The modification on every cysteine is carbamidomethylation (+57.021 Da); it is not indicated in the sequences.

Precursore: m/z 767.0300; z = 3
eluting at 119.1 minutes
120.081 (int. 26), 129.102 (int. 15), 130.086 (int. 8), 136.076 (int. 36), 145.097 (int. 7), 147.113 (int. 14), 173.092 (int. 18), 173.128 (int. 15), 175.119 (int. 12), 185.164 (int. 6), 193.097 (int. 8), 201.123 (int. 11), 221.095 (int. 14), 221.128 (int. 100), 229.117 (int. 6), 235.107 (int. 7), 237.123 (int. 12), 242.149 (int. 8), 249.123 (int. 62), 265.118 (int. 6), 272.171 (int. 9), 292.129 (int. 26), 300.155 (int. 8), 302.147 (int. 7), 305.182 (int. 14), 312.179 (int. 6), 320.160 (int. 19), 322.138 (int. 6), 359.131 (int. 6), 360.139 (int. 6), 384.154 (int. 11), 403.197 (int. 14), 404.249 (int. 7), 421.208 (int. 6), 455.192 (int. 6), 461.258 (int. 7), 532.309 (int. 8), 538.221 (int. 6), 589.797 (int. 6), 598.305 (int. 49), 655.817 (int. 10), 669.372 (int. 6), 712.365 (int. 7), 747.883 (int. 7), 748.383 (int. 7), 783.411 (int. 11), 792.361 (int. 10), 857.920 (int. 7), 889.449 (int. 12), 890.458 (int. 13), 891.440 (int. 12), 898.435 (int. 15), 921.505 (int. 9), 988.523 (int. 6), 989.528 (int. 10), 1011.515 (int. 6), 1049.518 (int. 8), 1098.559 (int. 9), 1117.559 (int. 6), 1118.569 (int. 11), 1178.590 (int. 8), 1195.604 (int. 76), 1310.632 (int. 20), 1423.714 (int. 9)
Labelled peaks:
y1 147.113
y3 305.182
y4 404.249
y5 532.309
y6 669.372
y7 783.411
y8 898.435
y9 1011.515
y10 1098.559
y11 1195.604
y11^2 598.305
y12 1310.632
y12^2 655.817
y13 1423.714
y13^2 712.365
y14^2 747.883
y16^2 857.920
b2 249.123
b3 320.160
b4 421.208
y1-H2O 129.102
y1-NH3 130.086
y2-NH3 201.123
y11-NH3 1178.590
y11-NH3^2 589.797
b3-H2O 302.147
b4-H2O 403.197
a2 221.128
int AT-CO 145.097
int AT 173.092
int LD 229.117
int YA 235.107
int TY-CO 237.123
int TY 265.118
int GYA 292.129
int ALD 300.155
int TYG 322.138
int YGY 384.154
int YGYA 455.192
immonium F 120.081
immonium Y 136.076
y14^2 13C 748.383
ID: TFATYGYALDPSLDNHQVSAK with an M+1 precursor 90%
Monoisotopic mass: 2297.0964 Da; Bond coverage: 17 of 20; Source protein: Pre-mRNA-processing factor 17 (CDC40, O60508); Residues: 131-151; Protein's organism: Homo sapiens; Neutral mass: 2298.068 Da (M+1 peak); Residues whose order the peaks leave open: T1-F2, G6-Y7, S19-A20

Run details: The sample originates from Homo sapiens. The sample: run type: fraction series; strain: HEK293; material: cells; dose: 250 µg peptide; fraction: 04. The digestion used trypsin. How were the ions fragmented? By HCD.